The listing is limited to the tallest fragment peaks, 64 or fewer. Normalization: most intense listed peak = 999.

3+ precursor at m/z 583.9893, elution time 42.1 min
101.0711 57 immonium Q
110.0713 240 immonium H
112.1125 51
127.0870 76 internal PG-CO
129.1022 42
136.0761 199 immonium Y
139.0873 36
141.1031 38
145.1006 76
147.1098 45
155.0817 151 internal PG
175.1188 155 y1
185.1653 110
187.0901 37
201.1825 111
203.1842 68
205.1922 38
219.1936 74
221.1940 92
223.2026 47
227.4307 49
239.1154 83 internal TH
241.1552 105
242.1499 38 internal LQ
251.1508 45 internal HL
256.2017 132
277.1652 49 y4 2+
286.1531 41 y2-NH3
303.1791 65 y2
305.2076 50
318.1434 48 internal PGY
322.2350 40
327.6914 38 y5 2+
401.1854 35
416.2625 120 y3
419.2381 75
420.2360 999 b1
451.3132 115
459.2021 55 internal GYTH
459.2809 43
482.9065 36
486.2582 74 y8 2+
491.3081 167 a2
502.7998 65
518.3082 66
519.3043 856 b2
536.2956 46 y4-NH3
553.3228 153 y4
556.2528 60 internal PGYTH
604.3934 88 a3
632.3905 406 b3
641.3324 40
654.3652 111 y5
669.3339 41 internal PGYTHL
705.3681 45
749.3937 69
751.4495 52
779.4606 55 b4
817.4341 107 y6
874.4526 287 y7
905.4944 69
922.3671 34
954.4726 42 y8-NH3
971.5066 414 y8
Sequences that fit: {"[iTRAQ8plex]-DVLFPGYTHLQR": "very strong, 99%"}
PTMs: an iTRAQ 8-plex tag on the N-terminus
Monoisotopic mass: 1748.9517 Da
Share of listed intensity explained: 73%
Bond coverage: 11 of 11
Neutral mass: 1748.946 Da

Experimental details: Sample from Capra hircus. The sample: strain: Anhui white goat; material: ovary; itraq mix: prepubertal and pubertal ovaries. Digested with trypsin. Instrument of acquisition: Q Exactive HF.